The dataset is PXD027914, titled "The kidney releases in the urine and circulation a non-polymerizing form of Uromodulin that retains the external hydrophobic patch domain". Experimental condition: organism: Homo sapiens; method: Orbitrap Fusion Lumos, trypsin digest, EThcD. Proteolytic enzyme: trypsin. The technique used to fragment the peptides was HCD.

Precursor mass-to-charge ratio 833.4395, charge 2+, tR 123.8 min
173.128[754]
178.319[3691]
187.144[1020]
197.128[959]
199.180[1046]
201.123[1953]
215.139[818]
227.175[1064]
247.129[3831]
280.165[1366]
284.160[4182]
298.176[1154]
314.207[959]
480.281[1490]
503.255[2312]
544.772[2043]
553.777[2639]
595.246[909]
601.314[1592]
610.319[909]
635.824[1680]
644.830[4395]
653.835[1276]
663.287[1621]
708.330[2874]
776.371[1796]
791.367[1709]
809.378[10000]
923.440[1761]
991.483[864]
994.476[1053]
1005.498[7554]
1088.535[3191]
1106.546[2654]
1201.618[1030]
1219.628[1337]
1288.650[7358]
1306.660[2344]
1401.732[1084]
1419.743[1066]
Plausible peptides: {"VEDNHLTPVTLSLLD": "high, 99%"}
Modifications: none | Molecular formula: C73H120N18O26 | Calculated mass: 1664.8621 Da | Explained intensity: 79% | Bond coverage: 8 of 14 | Precursor neutral mass: 1664.864 Da | Residues whose order the peaks leave open: V1-H5, P8-V9, L14-D15
What each peak is: 247.129 -> y2 | 595.246 -> b5 | 708.330 -> b6 | 809.378 -> b7 | 1005.498 -> b9 | 503.255 -> b9(2+) | 1106.546 -> b10 | 553.777 -> b10(2+) | 1219.628 -> b11 | 610.319 -> b11(2+) | 1306.660 -> b12 | 653.835 -> b12(2+) | 1419.743 -> b13 | 791.367 -> b7-H2O | 1088.535 -> b10-H2O | 544.772 -> b10-H2O(2+) | 1201.618 -> b11-H2O | 601.314 -> b11-H2O(2+) | 1288.650 -> b12-H2O | 644.830 -> b12-H2O(2+) | 1401.732 -> b13-H2O | 201.123 -> a2 | 187.144 -> internal-LT-CO | 197.128 -> internal-PV | 199.180 -> internal-LL-CO | 215.139 -> internal-LT | 227.175 -> internal-LL | 280.165 -> internal-TPV-H2O | 298.176 -> internal-TPV | 314.207 -> internal-VTL